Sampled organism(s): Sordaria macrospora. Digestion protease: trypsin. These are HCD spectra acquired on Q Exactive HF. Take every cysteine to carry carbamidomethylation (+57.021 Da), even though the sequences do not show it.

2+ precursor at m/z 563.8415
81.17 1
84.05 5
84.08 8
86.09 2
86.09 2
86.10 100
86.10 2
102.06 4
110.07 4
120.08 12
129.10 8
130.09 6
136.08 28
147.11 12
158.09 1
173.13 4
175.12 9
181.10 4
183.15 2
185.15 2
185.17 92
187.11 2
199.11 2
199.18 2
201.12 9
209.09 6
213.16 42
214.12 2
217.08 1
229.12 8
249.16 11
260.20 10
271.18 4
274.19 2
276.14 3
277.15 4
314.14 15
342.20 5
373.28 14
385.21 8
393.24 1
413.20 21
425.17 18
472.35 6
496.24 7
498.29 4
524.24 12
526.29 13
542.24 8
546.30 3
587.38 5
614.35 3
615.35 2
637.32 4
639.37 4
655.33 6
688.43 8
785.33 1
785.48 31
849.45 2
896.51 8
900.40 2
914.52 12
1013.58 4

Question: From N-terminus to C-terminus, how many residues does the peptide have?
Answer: Number of residues: 10.

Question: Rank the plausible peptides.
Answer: IVEPTDVILK (confidence 0.99)

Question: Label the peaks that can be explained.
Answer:
86.10	immonium L/I
185.17	a2
213.16	b2
785.48	y7
413.20	internal PTDV
314.14	internal PTD
373.28	y3
526.29	internal PTDVI
914.52	y8
147.11	y1
260.20	y2
201.12	internal VE-CO
129.10	y1-H2O
84.08	immonium K-NH3
688.43	y6
896.51	y8-H2O
229.12	internal VE
472.35	y4
130.09	y1-NH3
655.33	b6
84.05	immonium E-H2O
587.38	y5
342.20	b3
637.32	b6-H2O
639.37	internal PTDVIL
181.10	internal PT-H2O
498.29	y9-H2O++
102.06	immonium E
199.11	internal PT
217.08	internal TD
393.24	y7++

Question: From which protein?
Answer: Alcohol dehydrogenase-like N-terminal domain-containing protein (SMACR_05859, A0A8S8ZFX1), residues 61 to 70.

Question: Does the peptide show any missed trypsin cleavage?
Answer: The peptide contains none.